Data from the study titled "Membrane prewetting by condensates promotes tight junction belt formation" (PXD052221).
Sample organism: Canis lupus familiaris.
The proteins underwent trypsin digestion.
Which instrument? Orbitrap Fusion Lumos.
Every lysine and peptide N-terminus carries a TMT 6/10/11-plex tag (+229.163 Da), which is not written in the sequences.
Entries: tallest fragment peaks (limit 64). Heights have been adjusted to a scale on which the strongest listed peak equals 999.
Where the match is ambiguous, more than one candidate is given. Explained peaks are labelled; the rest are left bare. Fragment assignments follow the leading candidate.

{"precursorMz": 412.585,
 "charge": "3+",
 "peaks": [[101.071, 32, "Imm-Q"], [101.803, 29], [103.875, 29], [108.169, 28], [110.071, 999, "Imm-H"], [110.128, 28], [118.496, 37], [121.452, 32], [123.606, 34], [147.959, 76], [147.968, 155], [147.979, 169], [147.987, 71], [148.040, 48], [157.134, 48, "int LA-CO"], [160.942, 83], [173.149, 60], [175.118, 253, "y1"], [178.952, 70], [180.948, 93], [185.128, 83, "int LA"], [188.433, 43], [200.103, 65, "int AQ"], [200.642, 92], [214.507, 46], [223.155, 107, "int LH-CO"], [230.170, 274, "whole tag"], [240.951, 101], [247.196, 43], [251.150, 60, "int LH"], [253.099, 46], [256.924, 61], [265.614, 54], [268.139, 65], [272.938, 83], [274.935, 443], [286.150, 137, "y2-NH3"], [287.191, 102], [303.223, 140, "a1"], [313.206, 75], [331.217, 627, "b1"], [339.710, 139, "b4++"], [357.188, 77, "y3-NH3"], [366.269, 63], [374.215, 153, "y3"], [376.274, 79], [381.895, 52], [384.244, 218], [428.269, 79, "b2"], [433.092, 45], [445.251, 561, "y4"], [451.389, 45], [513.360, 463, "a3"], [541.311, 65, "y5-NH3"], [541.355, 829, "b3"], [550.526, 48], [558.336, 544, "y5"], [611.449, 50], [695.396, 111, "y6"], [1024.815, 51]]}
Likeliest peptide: TPLHLAAQR
Probability: 99%
Other contenders: nothing close
PTMs: only the fixed ones
Elemental formula: C52[13C]4H95N16[15N]O14
Calculated monoisotopic mass: 1234.7349 Da
Matched intensity: 66%
Precursor neutral mass: 1234.733 Da
Residues the ladder does not order: A7-Q8